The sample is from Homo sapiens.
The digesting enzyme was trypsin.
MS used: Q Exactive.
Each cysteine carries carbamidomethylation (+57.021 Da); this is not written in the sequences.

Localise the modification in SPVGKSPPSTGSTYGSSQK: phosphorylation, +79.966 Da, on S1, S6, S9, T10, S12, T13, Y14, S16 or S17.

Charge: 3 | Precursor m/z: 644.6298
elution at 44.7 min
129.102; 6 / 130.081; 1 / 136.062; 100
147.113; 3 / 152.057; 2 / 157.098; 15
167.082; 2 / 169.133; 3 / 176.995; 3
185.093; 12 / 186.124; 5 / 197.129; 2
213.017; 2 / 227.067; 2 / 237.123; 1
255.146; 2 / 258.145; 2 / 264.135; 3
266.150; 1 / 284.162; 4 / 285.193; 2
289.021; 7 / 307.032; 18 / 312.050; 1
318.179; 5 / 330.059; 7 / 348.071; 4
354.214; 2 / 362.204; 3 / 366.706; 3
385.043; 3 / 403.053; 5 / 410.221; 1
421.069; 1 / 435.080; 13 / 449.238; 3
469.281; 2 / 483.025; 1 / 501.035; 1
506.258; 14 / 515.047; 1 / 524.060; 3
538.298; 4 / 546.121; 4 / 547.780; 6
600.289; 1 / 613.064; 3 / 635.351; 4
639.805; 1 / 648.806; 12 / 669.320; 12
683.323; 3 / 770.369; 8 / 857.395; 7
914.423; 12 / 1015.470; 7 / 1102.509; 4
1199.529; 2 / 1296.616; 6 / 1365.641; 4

The evidence from y13++ at 648.806, y11 at 1102.509 and y13 at 1296.616 fits S6 and not S9. When tested against y13++ at 648.806, y10 at 1015.470 and y13 at 1296.616, the placement at S6 holds and the placement at T10 does not. Ion(s) b2 at 185.093, b3 at 284.162 and b5 at 469.281: match for S6, no match for S1. Answer: S6 (SPVGKS[+79.9663]PPSTGSTYGSSQK).

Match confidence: confident
Matched peaks: y1 147.11, y3 362.20, y4 449.24, y5 506.26, y6 669.32, y7 770.37, y8 857.40, y9 914.42, y10 1015.47, y11 1102.51, y12++ 600.29, y13 1296.62, y13++ 648.81, b2 185.09, b3 284.16, b5 469.28, y1-H2O 129.10, y2-NH3 258.15, y13-H2O++ 639.81, y14-H3PO4 1365.64, y14-H3PO4++ 683.32, b2-H2O 167.08, b3-H2O 266.15, b6-H3PO4 538.30, b7-H3PO4 635.35, b7-H3PO4++ 318.18, b8-H3PO4++ 366.71, b9-H3PO4++ 410.22, a2 157.10, internal PV-CO 169.13, internal GK 186.12, internal PV 197.13, internal VGK 285.19